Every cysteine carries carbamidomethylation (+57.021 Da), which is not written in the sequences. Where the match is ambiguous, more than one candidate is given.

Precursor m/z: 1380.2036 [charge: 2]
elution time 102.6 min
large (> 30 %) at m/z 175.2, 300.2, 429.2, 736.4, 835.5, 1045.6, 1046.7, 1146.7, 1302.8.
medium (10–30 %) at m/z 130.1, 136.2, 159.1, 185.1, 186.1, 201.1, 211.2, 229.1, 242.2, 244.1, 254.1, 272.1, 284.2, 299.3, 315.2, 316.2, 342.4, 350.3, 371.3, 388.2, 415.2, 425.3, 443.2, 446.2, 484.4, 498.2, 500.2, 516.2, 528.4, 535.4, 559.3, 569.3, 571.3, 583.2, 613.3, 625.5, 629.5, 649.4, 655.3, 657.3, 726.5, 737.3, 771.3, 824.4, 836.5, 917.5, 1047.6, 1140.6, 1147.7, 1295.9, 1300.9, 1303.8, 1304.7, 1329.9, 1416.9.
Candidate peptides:
* LWEVTATDEAVQGNVTPIVSNFNVR - 99%
Mods: none
Mass error: +0.0 ppm
Explained intensity: 44%
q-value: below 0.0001
Protein match: MPT63-like domain-containing protein (MSMEI_5264, I7G7L1)
Protein's organism: Mycolicibacterium smegmatis
Measured neutral mass: 2758.393 Da
Stretches of unproven order: L1-W2, A6-Q12, G13-V15, P17-I18, N23-V24
What each peak is: y1 = 175.2 | y3 = 388.2 | y4 = 535.4 | y5 = 649.4 | y6 = 736.4 | y7 = 835.5 | y9 = 1045.6 | y10 = 1146.7 | y13 = 1416.9 | b2 = 300.2 | b3 = 429.2 | b4 = 528.4 | b5 = 629.5 | y3-NH3 = 371.3 | imm(W) = 159.1 | y6 13C = 737.3 | y9 13C = 1046.7 | y10 13C = 1147.7

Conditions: Sample: Mycolicibacterium smegmatis. Conditions of this sample: material: whole cells; medium: Middlebrook 7H9; time: mid-exponential phase (OD600 0.8); genotype: wild type. Cleavage enzyme: trypsin. Source instrument: Orbitrap Fusion. Low-resolution MS/MS; allow 0.5 m/z on fragment masses.